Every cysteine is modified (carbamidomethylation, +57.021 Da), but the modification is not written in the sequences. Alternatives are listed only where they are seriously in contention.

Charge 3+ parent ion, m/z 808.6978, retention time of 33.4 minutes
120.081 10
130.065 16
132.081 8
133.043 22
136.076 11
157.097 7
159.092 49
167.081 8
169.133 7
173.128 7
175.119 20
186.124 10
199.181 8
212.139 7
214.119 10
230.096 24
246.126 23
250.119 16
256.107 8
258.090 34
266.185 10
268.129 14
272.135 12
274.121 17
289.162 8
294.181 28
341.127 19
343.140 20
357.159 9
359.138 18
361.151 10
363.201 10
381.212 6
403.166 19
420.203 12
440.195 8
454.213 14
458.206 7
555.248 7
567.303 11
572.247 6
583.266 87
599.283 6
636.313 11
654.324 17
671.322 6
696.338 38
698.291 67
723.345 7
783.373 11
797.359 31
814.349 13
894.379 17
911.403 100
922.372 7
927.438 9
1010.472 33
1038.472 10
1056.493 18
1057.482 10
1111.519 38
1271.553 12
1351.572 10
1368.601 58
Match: WSSPPVCLEPCTVNVDYMNR
Match probability: 99%
Mods: only the fixed ones; Elemental formula: C104H158N28O33S3; Theoretical neutral mass: 2423.0708 Da; Bond coverage: 17 of 19; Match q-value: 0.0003; Protein: Coagulation factor XIII B chain (F13B, P05160); Location: 444-463
Interpreted peaks: {"133.04": "imm. C(cam)", "136.08": "imm. Y", "159.09": "imm. W", "175.12": "y1", "186.12": "internal VN-CO", "214.12": "internal VN", "230.10": "internal PC-CO", "246.13": "a2", "256.11": "b2-H2O", "258.09": "internal PC", "272.14": "y2-NH3", "274.12": "b2", "289.16": "y2", "294.18": "internal PPV", "341.13": "internal PCT-H2O", "343.14": "b3-H2O", "357.16": "internal PVC", "359.14": "internal PCT", "361.15": "b3", "381.21": "internal SPPV", "403.17": "internal CLE", "420.20": "y3", "440.20": "b4-H2O", "454.21": "internal PPVC", "458.21": "b4", "572.25": "internal PCTVN", "583.27": "y4", "599.28": "internal PVCLE", "636.31": "b6-H2O", "654.32": "b6", "671.32": "internal PCTVNV", "696.34": "internal PPVCLE", "698.29": "y5", "797.36": "y6", "814.35": "b7", "894.38": "y7-NH3", "911.40": "y7", "927.44": "b8", "1010.47": "y8", "1038.47": "b9-H2O", "1111.52": "y9", "1271.55": "y10", "1351.57": "y11-NH3", "1368.60": "y11"}

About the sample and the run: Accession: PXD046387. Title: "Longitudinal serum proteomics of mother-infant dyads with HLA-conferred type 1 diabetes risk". The sample was taken from Homo sapiens. Serum proteomes were profiled longitudinally in mother-infant dyads with HLA-conferred type 1 diabetes susceptibility, where infants were weaned to extensively hydrolyzed or regular infant formula. Maternal samples were taken in pregnancy, at delivery and postpartum, and infant samples from cord blood onward, to study feeding effects, dyad correlations and perinatal and age-related changes. Sample details: material: serum; clinical group: HLA-conferred type 1 diabetes risk; time: time of delivery. Digested with trypsin. Acquisition: HCD on Q Exactive HF.